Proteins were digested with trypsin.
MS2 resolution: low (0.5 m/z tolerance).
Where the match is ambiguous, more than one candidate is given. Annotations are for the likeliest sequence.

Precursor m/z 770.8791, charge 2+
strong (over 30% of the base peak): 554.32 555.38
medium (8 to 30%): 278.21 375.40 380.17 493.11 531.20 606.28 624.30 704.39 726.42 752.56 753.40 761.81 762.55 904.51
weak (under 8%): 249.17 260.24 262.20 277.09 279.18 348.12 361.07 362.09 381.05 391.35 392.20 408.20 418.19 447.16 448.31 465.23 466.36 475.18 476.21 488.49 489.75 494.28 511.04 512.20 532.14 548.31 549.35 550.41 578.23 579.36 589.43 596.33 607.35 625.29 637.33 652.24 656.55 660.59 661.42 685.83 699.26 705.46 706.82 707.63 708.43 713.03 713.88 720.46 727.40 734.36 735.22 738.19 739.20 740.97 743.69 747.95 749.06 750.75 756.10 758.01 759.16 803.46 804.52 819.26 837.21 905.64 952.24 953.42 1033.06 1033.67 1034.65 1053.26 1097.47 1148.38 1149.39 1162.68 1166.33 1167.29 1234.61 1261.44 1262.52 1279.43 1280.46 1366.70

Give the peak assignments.
parent-H2O^2 761.81
y6 704.39
y8 904.51
y3 375.40
y5 589.43
y7 803.46
b8-H2O 819.26
y10 1162.68
y2 262.20
y6 13C 705.46
y8 13C 905.64
b6 637.33
y7 13C 804.52
b13 1366.70
b4-H2O 361.07

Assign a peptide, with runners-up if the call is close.
GYSAEETVDTILSR
Assignment confidence: 0.99

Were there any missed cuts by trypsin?
No missed cleavages.

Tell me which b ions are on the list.
b6 and b13.

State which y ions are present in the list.
y2, y3, y5, y6, y7, y8 and y10.